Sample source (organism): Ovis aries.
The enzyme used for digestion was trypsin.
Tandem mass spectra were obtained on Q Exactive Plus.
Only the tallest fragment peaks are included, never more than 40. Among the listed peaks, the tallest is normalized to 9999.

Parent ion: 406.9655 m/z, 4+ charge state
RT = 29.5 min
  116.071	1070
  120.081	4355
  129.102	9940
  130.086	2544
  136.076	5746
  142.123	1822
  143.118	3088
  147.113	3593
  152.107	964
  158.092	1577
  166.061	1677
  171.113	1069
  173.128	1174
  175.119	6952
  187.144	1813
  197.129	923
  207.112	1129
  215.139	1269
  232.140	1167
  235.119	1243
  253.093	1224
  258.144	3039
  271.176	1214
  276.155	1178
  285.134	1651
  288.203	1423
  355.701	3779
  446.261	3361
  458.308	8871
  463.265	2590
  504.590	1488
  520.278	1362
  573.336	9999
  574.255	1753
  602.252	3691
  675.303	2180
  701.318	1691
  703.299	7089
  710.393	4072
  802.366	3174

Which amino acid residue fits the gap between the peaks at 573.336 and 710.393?
The distance between the peaks is 137.057, which fits the residue mass of histidine (H), 137.059.

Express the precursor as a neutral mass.
Multiplying (m/z − 1.00728) by 4 gives a neutral mass of 1623.833 Da.

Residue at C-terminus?
Arginine, i.e. R.

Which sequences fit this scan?
LTSDRNEVHDGLIR
Estimated confidence: confident
Lower-ranked matches: none found

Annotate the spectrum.
573.336 [y5+], 458.308 [y4+], 175.119 [y1+], 710.393 [y6+], 355.701 [y6++], 187.144 [a2+], 158.092 [y1-NH3+], 504.590 [y13+++], 288.203 [y2+], 215.139 [b2+], 271.176 [y2-NH3+], 197.129 [b2-H2O+]